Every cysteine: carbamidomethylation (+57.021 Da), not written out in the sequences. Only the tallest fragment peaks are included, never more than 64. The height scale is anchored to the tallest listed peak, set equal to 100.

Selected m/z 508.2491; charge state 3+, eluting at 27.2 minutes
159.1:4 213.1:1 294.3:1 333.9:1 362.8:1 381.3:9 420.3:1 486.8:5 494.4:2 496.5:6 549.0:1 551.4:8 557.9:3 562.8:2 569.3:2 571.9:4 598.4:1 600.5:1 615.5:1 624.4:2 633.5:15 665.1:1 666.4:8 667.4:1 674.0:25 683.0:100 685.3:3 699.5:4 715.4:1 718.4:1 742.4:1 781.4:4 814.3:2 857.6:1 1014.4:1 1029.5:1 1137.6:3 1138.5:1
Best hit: SAVKPDSGDDGISFK [99%]
Error: -3.7 ppm
Intensity explained: 85%
Specificity: one end was not made by the enzyme
Ions assigned: y3 (381.3), y4 (494.4), y5 (551.4), y6 (666.4), y7 (781.4), y11 (1137.6), y11²⁺ (569.3), y12²⁺ (633.5), y13²⁺ (683.0), b2 (159.1), b6 (598.4), b7 (685.3), b8 (742.4), b10²⁺ (486.8), b11 (1029.5), b12²⁺ (571.9), y12-H2O²⁺ (624.4), y13-H2O²⁺ (674.0), y11 M+1 (1138.5)

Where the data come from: The sample analysed here came from Arabidopsis thaliana. Sample conditions: material: recombinant phototropin2 protein; genotype: kinase-dead Phot2 (Phot2-DN). Protein cleavage by trypsin. Spectra were acquired by CID fragmentation; the instrument was LTQ Orbitrap. Expect fragment mass errors of up to 0.5 m/z.